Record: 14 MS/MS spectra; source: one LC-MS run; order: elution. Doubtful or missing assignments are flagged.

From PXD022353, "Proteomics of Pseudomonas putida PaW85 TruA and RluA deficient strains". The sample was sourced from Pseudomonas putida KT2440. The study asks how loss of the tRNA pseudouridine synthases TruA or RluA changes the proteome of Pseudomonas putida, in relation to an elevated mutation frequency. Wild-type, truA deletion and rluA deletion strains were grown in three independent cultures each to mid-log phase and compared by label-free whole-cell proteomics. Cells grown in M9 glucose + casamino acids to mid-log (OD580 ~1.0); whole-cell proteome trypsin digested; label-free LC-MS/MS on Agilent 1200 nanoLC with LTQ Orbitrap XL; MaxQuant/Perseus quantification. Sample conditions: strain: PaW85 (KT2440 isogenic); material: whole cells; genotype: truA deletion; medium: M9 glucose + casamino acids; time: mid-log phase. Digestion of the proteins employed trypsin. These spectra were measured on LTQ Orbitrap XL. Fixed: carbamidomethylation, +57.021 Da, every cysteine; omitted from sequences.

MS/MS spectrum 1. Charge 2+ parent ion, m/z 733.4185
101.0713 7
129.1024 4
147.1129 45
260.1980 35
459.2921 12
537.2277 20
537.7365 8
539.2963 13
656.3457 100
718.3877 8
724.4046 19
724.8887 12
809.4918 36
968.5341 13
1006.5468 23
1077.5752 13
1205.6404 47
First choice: SRAVAGNPPGVAQIK selected as M+1 (90%)
Molecular formula: C63H109N21O19
Theoretical neutral mass: 1463.8209 Da
Share of listed intensity explained: 86%
Backbone bonds with an ion: 5 of 14
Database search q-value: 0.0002
Neutral mass: 1464.822 Da (M+1 peak)
Order taken from the database: S1-N7, P8-V11
Matched peaks:
imm Q: 101.0713
y1-H2O: 129.1024
y1: 147.1129
y2: 260.1980
y4: 459.2921
b12(2+): 539.2963
b7: 656.3457
parent-NH3(2+): 724.4046
y8: 809.4918
b11: 1006.5468
b12: 1077.5752
b13: 1205.6404

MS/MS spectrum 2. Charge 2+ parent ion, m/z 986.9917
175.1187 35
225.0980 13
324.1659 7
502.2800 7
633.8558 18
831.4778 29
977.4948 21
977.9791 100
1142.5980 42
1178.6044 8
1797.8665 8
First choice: SHVFGWKAEEAVENGRR selected as M+1 (85%)
Molecular formula: C86H130N28O26
Theoretical neutral mass: 1970.9711 Da
Share of listed intensity explained: 67%
Backbone bonds with an ion: 4 of 16
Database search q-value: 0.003
Neutral mass: 1971.969 Da (M+1 peak)
Order taken from the database: S1-H2, F4-E13, N14-R16
Matched peaks:
y1: 175.1187
b2: 225.0980
b3: 324.1659
y4: 502.2800
parent-H2O(2+): 977.4948
parent-NH3(2+): 977.9791
b16: 1797.8665

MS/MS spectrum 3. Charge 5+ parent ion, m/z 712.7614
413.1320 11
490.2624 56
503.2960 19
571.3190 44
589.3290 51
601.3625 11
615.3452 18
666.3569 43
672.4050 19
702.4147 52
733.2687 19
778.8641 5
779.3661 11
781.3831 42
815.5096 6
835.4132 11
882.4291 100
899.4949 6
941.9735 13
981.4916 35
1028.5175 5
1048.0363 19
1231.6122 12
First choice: NVADDTVKGEFEVPRPQPLTGGAAQVTDYSLQR selected as M+1 (55%)
Neutral mass: 3558.771 Da (M+1 peak)
Matched peaks:
y4: 503.2960
y5: 666.3569
y6: 781.3831
y7: 882.4291
b17(2+): 941.9735
y8: 981.4916

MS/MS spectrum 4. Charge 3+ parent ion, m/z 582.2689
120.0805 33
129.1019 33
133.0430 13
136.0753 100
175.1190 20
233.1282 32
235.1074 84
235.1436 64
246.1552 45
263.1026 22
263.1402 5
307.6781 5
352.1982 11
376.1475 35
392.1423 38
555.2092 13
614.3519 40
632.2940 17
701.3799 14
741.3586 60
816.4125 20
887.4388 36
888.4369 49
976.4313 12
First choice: DFEYVICDSPAGIEK selected as M+2 (99%)
Molecular formula: C77H115N17O27S
Theoretical neutral mass: 1741.7869 Da
Share of listed intensity explained: 62%
Backbone bonds with an ion: 7 of 14
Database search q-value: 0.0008
Neutral mass: 1743.785 Da (M+2 peak)
Order taken from the database: D1-F2, V5-I6, P10-K15
Matched peaks:
imm F: 120.0805
y1-H2O: 129.1019
imm C(cam): 133.0430
imm Y: 136.0753
a2: 235.1074
int. YV-CO: 235.1436
b2: 263.1026
int. YV: 263.1402
y6(2+): 307.6781
b3: 392.1423
b4: 555.2092
y6: 614.3519
y7: 701.3799
y8: 816.4125
y9: 976.4313

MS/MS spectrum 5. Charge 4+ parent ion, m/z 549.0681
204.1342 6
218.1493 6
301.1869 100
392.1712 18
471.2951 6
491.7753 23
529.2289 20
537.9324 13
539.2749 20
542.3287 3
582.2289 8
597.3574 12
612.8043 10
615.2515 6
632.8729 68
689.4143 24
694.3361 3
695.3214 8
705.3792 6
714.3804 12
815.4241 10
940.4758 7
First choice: KDKLRPGDILGALTGDAGIPGK selected as M+1 (65%); else KDKLRPGDILGALTGDAGLPGK selected as M+1 (25%)
These differ only by I and L, which have the same mass.
Neutral mass: 2192.243 Da (M+1 peak)
Matched peaks under the best match:
y2: 204.1342
y3: 301.1869
y5: 471.2951
y6: 542.3287
b11(2+): 597.3574
b12(2+): 632.8729
b13(2+): 689.4143
y8: 714.3804
y9: 815.4241

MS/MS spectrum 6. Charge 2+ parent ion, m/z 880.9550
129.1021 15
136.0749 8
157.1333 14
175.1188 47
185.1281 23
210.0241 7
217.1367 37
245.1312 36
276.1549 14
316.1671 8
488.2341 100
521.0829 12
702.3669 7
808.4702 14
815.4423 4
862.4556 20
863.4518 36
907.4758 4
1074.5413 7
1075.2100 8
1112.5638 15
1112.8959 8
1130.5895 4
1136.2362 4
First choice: MLAESVDSLITIPN[Deamidated]EK (90%)
Molecular formula: C76H129N17O28S
Theoretical neutral mass: 1759.8914 Da
Share of listed intensity explained: 58%
Backbone bonds with an ion: 7 of 15
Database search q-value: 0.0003
Neutral mass: 1759.895 Da
Order taken from the database: M1-L2, E4-V6, D7-L9, T11-I12, P13-N14, E15-K16
Matched peaks:
y1-H2O: 129.1021
int. LA-CO: 157.1333
int. LA: 185.1281
a2: 217.1367
b2: 245.1312
y2: 276.1549
b3: 316.1671
y4: 488.2341
y6: 702.3669
y7: 815.4423
y10: 1130.5895

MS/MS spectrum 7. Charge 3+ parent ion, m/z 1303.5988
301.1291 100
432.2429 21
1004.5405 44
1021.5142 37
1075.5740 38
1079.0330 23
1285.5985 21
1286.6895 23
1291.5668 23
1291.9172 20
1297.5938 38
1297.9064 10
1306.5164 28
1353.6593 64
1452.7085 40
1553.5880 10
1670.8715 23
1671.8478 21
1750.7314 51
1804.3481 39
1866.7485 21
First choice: YHGYDNEQEAVMDVVN[Deamidated]GKADAFVYDAPYNVVAVDK selected as M+2 (90%)
Molecular formula: C174H252N42O59S
Theoretical neutral mass: 3905.7731 Da
Share of listed intensity explained: 64%
Backbone bonds with an ion: 9 of 34
Neutral mass: 3907.775 Da (M+2 peak)
Order taken from the database: Y1-H2, G3-V11, M12-V15, G17-F22, Y24-D25, P27-V31, A32-K35
Matched peaks:
b2: 301.1291
y4: 432.2429
y9: 1004.5405
y19(2+): 1021.5142
y10: 1075.5740
y20(2+): 1079.0330
b11: 1306.5164
y12: 1353.6593
y13: 1452.7085
b15: 1750.7314

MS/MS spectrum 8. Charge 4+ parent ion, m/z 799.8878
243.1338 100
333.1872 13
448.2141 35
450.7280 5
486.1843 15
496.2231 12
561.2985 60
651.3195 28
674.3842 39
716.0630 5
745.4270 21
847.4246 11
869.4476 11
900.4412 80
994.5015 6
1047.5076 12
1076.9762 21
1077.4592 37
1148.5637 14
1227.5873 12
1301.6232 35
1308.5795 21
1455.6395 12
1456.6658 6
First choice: AIPNTPSEVAQGVTMYYAPSDADAALIDSAR selected as M+2 (55%)
Neutral mass: 3195.522 Da (M+2 peak)
Matched peaks:
y3: 333.1872
y4: 448.2141
int. PSDAD: 486.1843
y5: 561.2985
y13(2+): 651.3195
y6: 674.3842
y7: 745.4270
b12-NH3: 1148.5637
y13: 1301.6232

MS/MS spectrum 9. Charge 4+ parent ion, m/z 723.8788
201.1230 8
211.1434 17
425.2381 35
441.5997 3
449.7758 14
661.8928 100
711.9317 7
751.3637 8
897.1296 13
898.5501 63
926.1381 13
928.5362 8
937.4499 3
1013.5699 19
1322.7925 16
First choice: SKDGSLYWVDSTMVPLVDPLTGQVRK selected as M+1 (60%)
Neutral mass: 2891.486 Da (M+1 peak)
Matched peaks:
int. SL: 201.1230
int. PL: 211.1434
int. PLVD: 425.2381
y12(3+): 441.5997
y8(2+): 449.7758
y12(2+): 661.8928
b7: 751.3637
y8: 898.5501
b8: 937.4499
y9: 1013.5699
y12: 1322.7925

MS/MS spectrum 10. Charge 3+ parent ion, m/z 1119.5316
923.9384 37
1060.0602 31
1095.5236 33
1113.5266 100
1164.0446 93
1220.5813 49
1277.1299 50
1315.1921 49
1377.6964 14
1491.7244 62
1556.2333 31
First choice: NMEGGNSLLLHLDDWEQCEAFFRHPLAR selected as M+1 (45%); else NMEGGN[Deamidated]SLLLHLDDWEQCEAFFRHPLAR (15%)
The 1 Da shift has two readings: isotope or deamidation.
Neutral mass: 3355.573 Da (M+1 peak)
Matched peaks under the best match:
y14(2+): 923.9384
y17(2+): 1095.5236
parent-NH3(3+): 1113.5266
y18(2+): 1164.0446
y19(2+): 1220.5813
y20(2+): 1277.1299

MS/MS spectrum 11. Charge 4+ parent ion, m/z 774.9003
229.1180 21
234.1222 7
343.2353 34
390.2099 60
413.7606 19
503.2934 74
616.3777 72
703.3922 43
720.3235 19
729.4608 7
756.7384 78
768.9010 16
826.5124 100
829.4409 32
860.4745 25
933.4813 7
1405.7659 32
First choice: YEADQIPAGATLSQLMPDGHLTLTIDPVK selected as M+2 (55%); else YEADQIGADATLAQLMPDGHLTLTIDPVK (5%)
Different peptides fit this precursor.
Neutral mass: 3095.572 Da (M+2 peak)
Matched peaks under the best match:
y3: 343.2353
y13(2+): 703.3922
b6: 720.3235
y14(2+): 768.9010
y13: 1405.7659

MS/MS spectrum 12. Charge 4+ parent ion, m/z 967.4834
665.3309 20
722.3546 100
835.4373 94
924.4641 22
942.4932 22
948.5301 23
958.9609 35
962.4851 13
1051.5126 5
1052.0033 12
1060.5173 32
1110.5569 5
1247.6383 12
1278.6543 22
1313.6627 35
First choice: QTHLMLAELGIDRQDPDWPALSMGNQILGGGAFGTR selected as M+1 (60%)
Neutral mass: 3865.904 Da (M+1 peak)
Matched peaks:
y7: 665.3309
y8: 722.3546
y9: 835.4373
b8: 924.4641
y10: 948.5301
b17-NH3(2+): 958.9609
b18-H2O(2+): 1051.5126
b18-NH3(2+): 1052.0033
b18(2+): 1060.5173
y13: 1247.6383

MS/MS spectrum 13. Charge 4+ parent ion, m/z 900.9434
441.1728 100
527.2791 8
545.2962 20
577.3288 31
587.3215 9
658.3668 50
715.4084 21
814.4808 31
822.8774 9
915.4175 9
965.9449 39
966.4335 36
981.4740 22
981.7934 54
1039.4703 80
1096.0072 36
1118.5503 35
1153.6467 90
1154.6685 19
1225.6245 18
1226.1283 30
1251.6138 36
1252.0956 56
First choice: VASSSLIPNNDPTLLFTNAGMNQFKDCFLGAEK selected as M+1 (85%)
Molecular formula: C158H247N41O51S2
Theoretical neutral mass: 3598.7436 Da
Share of listed intensity explained: 49%
Backbone bonds with an ion: 8 of 32
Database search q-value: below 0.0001
Neutral mass: 3599.744 Da (M+1 peak)
Order taken from the database: V1-L6, P8-D11, P12-L14, N18-A19, G20-K33
Matched peaks:
int. PNND: 441.1728
b6-H2O: 527.2791
b6: 545.2962
b7: 658.3668
y14(2+): 822.8774
y16(2+): 915.4175
y17(2+): 965.9449
y26(3+): 981.4740
y18(2+): 1039.4703
y19(2+): 1096.0072
y22(2+): 1251.6138

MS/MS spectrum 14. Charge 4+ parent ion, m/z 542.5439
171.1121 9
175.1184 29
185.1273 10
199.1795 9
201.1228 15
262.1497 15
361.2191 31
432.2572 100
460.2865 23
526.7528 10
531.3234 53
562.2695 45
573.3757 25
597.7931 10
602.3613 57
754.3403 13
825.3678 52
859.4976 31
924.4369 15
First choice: DSVHSVEAVQAALSGIAVAVSR selected as M+1 (99%)
Molecular formula: C92H156N28O32
Theoretical neutral mass: 2165.1440 Da
Share of listed intensity explained: 90%
Backbone bonds with an ion: 13 of 21
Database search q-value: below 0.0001
Neutral mass: 2166.146 Da (M+1 peak)
Order taken from the database: D1-E7, S14-I16
Matched peaks:
int. AV: 171.1121
y1: 175.1184
int. AL: 185.1273
int. LS: 201.1228
y2: 262.1497
y3: 361.2191
y4: 432.2572
b10(2+): 526.7528
y5: 531.3234
b11(2+): 562.2695
b12(2+): 597.7931
y6: 602.3613
b7: 754.3403
b8: 825.3678
y9: 859.4976
b9: 924.4369